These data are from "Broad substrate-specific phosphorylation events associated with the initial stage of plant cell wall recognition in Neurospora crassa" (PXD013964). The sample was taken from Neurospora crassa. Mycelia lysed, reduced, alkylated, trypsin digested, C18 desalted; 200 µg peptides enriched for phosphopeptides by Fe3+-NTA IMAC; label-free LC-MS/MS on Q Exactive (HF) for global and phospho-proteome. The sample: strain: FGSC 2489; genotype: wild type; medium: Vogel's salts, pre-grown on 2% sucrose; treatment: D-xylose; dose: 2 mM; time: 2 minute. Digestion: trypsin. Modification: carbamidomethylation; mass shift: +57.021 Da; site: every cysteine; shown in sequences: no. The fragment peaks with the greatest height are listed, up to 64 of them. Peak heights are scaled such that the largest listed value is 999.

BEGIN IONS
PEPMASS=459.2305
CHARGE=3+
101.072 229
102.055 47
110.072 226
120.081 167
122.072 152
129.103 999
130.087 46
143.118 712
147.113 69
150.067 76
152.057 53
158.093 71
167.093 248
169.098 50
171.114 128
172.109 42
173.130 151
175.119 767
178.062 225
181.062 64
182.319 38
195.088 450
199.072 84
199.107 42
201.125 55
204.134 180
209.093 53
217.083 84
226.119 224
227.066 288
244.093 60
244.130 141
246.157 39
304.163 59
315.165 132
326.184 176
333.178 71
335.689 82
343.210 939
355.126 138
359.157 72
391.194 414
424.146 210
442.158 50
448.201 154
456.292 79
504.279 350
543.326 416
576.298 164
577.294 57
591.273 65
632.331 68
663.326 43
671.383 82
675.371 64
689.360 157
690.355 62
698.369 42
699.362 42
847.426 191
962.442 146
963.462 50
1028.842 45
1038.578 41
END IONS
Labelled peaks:
y1 175.119
y2 304.163
y3 391.194
y4 504.279
y5 632.331
y6 689.360
y8 847.426
y9 962.442
b2 171.114
y1-NH3 158.093
y4-NH3 2+ 244.130
b4-NH3 2+ 199.107
a2 143.118
internal-DKD 359.157
immonium Q 101.072
immonium E 102.055
Best hit: AVDKDGTGQLSER
Confidence: firm
Modified residues: none
Molecular formula: C55H94N18O23
Calculated mass: 1374.6739 Da
Intensity explained: 33%
Bond coverage: 9 of 12
Neutral mass: 1374.670 Da
Residues the ladder does not order: A1-V2, D3-K4, G6-T7